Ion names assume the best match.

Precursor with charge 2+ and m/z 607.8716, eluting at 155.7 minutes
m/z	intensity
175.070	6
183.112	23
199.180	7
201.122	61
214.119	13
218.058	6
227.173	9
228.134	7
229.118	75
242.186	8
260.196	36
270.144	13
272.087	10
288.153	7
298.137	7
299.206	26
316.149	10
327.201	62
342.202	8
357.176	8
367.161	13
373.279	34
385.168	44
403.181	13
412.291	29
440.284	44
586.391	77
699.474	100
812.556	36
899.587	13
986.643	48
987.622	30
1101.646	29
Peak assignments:
- y2, 260.196
- y3, 373.279
- y6, 586.391
- y7, 699.474
- y8, 812.556
- y9, 899.587
- y11, 1101.646
- b2, 229.118
- b3, 316.149
- b4, 403.181
- y2-H2O, 242.186
- b3-H2O, 298.137
- b4-H2O, 385.168
- a2, 201.122
- a3, 288.153
- internal-SS, 175.070
- internal-LL-CO, 199.180
- internal-GGV, 214.119
- internal-LL, 227.173
- internal-LGG, 228.134
- internal-LGGV, 327.201
Candidates, best first:
* IDSSLLGGVIIK | 99%
Molecular formula: C55H99N13O17
Error: +0.4 ppm
Share of listed intensity explained: 72%
Backbone bonds with an ion: 8 of 11
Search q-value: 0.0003
Residues the ladder does not order: G7-V9, I11-K12

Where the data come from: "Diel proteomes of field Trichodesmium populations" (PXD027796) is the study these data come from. Conditions of this sample: organism: Trichodesmium; material: colonies of mixed morphology; setting: open ocean surface, subtropical Atlantic; extract: SDS protein extract, tryptic digest. Cleavage enzyme: trypsin. MS/MS acquired on Q Exactive HF.